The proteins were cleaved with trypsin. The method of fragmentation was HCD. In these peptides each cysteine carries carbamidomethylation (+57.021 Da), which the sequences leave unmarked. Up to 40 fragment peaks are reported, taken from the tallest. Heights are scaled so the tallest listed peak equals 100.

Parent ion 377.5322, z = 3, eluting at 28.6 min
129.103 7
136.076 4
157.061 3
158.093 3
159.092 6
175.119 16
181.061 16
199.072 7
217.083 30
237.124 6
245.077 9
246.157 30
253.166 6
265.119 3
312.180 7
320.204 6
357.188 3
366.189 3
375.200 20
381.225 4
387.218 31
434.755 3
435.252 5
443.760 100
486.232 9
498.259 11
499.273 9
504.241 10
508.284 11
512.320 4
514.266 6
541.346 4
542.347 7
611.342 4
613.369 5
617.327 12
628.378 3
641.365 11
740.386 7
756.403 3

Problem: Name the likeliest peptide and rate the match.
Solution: DELRLEEAR
ID confidence: firm, 99%

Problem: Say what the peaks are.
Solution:
  158.093 y1-NH3
  175.119 y1
  217.083 a2
  245.077 b2
  246.157 y2
  357.188 y3-H2O
  375.200 y3
  387.218 y6^2+
  434.755 y7-H2O^2+
  435.252 y7-NH3^2+
  443.760 y7^2+
  486.232 y4-H2O
  499.273 y8-H2O^2+
  504.241 y4
  508.284 y8^2+
  512.320 int(ELRL)
  514.266 b4
  617.327 y5

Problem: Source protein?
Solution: Transcriptional repressor p66-beta (GATAD2B, Q8WXI9), residues 171 to 179.